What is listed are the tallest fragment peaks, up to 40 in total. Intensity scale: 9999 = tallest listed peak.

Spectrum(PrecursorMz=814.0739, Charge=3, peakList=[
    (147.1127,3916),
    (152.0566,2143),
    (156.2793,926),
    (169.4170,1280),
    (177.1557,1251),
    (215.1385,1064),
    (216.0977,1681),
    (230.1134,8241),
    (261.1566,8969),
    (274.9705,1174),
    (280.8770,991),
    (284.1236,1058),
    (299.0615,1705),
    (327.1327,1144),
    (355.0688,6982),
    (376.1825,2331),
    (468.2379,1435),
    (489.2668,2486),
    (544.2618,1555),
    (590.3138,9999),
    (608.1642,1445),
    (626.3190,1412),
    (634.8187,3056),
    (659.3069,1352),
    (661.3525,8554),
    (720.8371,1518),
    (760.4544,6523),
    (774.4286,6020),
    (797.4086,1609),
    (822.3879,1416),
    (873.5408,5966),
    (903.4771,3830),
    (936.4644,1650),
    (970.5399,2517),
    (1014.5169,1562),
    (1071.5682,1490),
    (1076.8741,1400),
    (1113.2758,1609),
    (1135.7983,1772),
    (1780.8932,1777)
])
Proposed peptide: TQMNSFLLSTASQQEIATLDNK
P(correct): 0.90
Modifications: none; Formula: C103H170N28O38S; Precursor mass error: +1.9 ppm; Share of listed intensity explained: 51%; Bond coverage: 10 of 21; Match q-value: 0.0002; Protein: SWI/SNF-related matrix-associated actin-dependent regulator of chromatin subfamily D member 1 (Smarcd1, Q61466); Residues: 402-423; Protein's organism: Mus musculus; Neutral mass: 2439.200 Da; Residues the ladder does not order: T1-Q2, M3-L7, L8-Q14
Peak annotations:
- y1, 147.1127
- internal-TL, 215.1385
- internal-SQ, 216.0977
- b2, 230.1134
- y2, 261.1566
- y3, 376.1825
- y4, 489.2668
- y5, 590.3138
- y6, 661.3525
- y7, 774.4286
- b7, 822.3879
- y8, 903.4771
- y9-NH3, 1014.5169

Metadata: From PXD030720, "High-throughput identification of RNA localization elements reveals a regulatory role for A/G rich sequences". The material is from Mus musculus. Conditions of this sample: material: RNA pull-down eluate from differentiated neuronal cell lysate; extract: desthiobiotinylated RNA affinity purification. Peptides were generated by digestion with trypsin. Mass spectrometer: Q Exactive HF. Note that fragments of known charge are reported as if singly charged.